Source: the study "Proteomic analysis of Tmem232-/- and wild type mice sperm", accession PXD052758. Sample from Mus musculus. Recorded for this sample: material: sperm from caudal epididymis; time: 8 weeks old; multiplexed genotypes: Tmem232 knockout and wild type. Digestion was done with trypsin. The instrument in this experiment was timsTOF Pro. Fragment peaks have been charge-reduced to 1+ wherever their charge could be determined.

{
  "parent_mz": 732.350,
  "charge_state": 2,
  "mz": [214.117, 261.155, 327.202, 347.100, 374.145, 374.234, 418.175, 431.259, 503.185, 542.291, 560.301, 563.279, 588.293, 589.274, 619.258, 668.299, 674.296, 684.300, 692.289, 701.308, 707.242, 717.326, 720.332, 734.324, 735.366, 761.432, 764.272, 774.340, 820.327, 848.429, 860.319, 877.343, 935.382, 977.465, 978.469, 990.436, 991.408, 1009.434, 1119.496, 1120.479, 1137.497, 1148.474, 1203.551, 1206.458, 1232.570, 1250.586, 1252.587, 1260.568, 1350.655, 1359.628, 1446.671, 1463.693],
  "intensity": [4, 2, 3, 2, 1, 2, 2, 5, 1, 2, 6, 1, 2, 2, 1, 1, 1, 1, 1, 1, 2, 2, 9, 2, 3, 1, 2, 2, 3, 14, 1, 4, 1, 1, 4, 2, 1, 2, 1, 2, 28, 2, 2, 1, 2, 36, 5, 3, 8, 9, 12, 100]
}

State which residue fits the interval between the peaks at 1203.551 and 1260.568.
With a residue mass of 57.021, glycine (G) matches the gap of 57.017.

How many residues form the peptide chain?
Residue count: 13.

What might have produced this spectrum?
NVIC(+57.02)EKC(+57.02)EGIGGK
How sure: confident

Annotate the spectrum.
261.155 is y3 +GGK, 374.234 is y4 +I, 431.259 is y5 +G, 560.301 is y6 +E, 720.332 is y7 +C(+57.02), 848.429 is y8 +K, 977.465 is y9 +E, 1137.497 is y10 +C(+57.02), 1250.586 is y11 +I, 214.117 is b2 +NV, 327.202 is b3 +I, 1203.551 is b10, 1260.568 is b11 +G, 542.291 is y6-H2O, 1119.496 is y10-H2O, 1120.479 is y10-NH3, 1232.570 is y11-H2O, 1463.693 is precursor, 347.100 is C(+57.02)EG internal, 418.175 is C(+57.02)EK internal

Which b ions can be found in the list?
b2, b3, b10 and b11.